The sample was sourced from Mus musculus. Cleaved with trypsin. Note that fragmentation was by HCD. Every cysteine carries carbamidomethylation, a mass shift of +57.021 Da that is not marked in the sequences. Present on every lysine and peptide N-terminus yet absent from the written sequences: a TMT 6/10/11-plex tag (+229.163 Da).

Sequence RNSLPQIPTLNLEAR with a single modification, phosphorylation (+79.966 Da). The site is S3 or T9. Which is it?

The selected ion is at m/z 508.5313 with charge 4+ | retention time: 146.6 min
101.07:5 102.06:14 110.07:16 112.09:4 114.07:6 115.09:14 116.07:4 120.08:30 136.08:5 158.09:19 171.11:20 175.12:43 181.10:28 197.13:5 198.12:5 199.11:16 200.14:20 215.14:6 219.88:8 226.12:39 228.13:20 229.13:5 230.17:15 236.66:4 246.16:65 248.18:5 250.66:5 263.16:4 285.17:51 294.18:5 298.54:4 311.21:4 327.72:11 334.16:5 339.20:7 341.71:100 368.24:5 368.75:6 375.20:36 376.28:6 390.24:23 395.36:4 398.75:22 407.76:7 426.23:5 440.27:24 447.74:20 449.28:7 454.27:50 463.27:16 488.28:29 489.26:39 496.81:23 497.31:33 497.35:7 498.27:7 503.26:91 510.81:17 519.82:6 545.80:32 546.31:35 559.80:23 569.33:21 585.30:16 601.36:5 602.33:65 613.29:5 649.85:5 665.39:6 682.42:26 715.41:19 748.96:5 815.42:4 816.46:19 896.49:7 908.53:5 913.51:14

The peptide is RNS[+79.9663]LPQIPTLNLEAR; the site is S3. ion(s): b6²⁺ at 503.26, b7²⁺ at 559.80 and y7 at 816.46 | fits: S3 | does not fit: T9.

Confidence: very strong, 99%
Assignments:
101.07,Imm-Q
102.06,Imm-E
112.09,Imm-R-NH3
158.09,y1-NH3
171.11,int(PT-CO)
175.12,y1
181.10,int(PT-H2O)
197.13,int(TL-H2O)
198.12,int(PQ-CO)
199.11,int(PT)
200.14,int(LN-CO)
215.14,int(TL)
226.12,int(PQ)
228.13,int(LN)
229.13,y2-NH3
230.17,whole tag
246.16,y2
250.66,b2²⁺
285.17,b3-H3PO4²⁺
334.16,b3²⁺
339.20,int(LPQ)
341.71,b4-H3PO4²⁺
375.20,y3
390.24,b5-H3PO4²⁺
426.23,int(PTLN)
454.27,b6-H3PO4²⁺
488.28,y4
503.26,b6²⁺
510.81,b7-H3PO4²⁺
559.80,b7²⁺
569.33,b3-H3PO4
585.30,y5-NH3
602.33,y5
649.85,b9-H2O²⁺
682.42,b4-H3PO4
715.41,y6
816.46,y7
896.49,y8-NH3
913.51,y8